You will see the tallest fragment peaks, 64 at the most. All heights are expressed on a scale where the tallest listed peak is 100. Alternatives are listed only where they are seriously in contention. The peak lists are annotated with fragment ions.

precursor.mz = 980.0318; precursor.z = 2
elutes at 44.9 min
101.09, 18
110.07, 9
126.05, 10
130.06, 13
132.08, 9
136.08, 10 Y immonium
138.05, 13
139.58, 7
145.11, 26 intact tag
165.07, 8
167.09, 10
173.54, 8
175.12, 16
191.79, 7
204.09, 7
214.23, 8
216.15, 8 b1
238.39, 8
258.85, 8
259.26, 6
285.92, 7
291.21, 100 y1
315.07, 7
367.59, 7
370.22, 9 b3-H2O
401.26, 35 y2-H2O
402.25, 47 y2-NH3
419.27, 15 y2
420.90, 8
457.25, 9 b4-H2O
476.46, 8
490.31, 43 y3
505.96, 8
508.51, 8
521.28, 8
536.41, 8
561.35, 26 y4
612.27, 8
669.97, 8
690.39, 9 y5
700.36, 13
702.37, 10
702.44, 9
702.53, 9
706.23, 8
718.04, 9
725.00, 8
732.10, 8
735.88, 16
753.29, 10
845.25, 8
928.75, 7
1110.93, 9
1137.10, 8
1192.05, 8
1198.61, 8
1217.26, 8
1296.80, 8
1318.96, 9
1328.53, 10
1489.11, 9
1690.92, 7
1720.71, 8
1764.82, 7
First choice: [iTRAQ4plex]-AATSRYTLNFEAAQK[iTRAQ4plex]
Confidence: strong, 90%
Modifications: an iTRAQ 4-plex tag on the N-terminus and an iTRAQ 4-plex tag on K15; Elemental formula: C81[13C]6H139N23[15N]2O26; Error: +1.3 ppm; Bonds covered: 6 of 14; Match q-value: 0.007; Source protein: Versican core protein (VCAN, P13611); Organism: Homo sapiens; Order taken from the database: A2-F10

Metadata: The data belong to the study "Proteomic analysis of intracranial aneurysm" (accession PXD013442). Derived from Homo sapiens. Experimental condition: material: brain vessel tissue; groups in itraq mix: control and three intracranial aneurysm subgroups (pooled). Proteins were proteolysed with trypsin. Precursors were fragmented using HCD; instrument: LTQ Orbitrap.